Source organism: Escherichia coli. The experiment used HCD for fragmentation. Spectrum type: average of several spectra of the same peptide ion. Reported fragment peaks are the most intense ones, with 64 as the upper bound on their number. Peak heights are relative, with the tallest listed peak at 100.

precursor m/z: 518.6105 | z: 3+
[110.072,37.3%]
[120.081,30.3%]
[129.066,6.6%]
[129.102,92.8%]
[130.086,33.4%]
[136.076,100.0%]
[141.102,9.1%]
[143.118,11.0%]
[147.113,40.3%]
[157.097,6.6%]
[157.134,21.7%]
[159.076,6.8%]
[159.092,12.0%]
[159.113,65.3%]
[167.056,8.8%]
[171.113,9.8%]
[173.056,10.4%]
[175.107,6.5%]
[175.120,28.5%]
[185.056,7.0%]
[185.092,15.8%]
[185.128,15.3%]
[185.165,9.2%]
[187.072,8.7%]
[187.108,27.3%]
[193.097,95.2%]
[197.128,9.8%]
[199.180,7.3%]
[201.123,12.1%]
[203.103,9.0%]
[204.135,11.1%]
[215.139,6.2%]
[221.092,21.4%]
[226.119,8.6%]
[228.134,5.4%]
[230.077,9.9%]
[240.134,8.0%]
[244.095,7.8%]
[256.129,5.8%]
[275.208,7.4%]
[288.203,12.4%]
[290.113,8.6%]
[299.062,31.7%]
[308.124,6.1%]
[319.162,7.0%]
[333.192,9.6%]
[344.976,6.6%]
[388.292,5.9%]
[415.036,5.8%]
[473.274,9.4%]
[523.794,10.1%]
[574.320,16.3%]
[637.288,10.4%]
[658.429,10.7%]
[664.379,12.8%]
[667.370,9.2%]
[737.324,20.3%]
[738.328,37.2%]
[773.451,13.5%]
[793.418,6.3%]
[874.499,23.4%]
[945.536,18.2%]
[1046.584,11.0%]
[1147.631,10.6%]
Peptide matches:
1) GYSVTTATDGNVLKK (almost certain, 99%)
Modifications: none
Chemical formula: C67H112N18O24
Theoretical neutral mass: 1552.8097 Da
Explained intensity: 47%
Protein: Exodeoxyribonuclease 7 large subunit (xseA, P04994)
Residues: 405-419
Taxon: Escherichia coli
Order not fixed by the main ion series: G1-Y2, G10-V12
Marked peaks: 136.08 is Imm-Y, 193.10 is a2, 129.10 is y1-18, 147.11 is y1, 130.09 is y1-17, 874.50 is y8, 221.09 is b2, 945.54 is y9, 574.32 is y11^2, 773.45 is y7, 1046.58 is y10, 658.43 is y6, 1147.63 is y11, 523.79 is y10^2, 473.27 is y9^2, 667.37 is y13^2, 290.11 is b3-18, 275.21 is y2, 308.12 is b3, 388.29 is y3